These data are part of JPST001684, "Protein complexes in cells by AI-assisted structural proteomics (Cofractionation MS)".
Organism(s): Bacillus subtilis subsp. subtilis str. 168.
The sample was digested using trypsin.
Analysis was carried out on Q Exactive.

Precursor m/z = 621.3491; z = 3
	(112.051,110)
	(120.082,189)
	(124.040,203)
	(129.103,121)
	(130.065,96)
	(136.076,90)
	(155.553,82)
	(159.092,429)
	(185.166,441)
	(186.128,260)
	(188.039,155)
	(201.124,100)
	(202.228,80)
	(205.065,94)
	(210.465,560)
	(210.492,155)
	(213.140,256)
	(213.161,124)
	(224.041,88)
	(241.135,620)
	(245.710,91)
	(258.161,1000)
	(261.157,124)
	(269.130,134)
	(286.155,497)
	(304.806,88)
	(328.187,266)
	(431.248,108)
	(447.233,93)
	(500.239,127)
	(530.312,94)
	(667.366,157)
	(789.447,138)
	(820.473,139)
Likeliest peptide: WVLVDLGDVVVHVFHK - 90%
Modified residues: none
Theoretical neutral mass: 1861.0250 Da
Precursor error: +0.2 ppm
Intensity explained: 39%
Source protein: Ribosomal silencing factor RsfS (rsfS, P54457)
Precursor neutral mass: 1861.025 Da
Order taken from the database: W1-V2, L3-V11, F14-K16
What each peak is: 431.25 = y(3) | 530.31 = y(4) | 667.37 = y(5) | 286.16 = b(2) | 129.10 = y(1)-18 | 258.16 = a(2) | 328.19 = internal LVD | 120.08 = immonium F | 159.09 = immonium W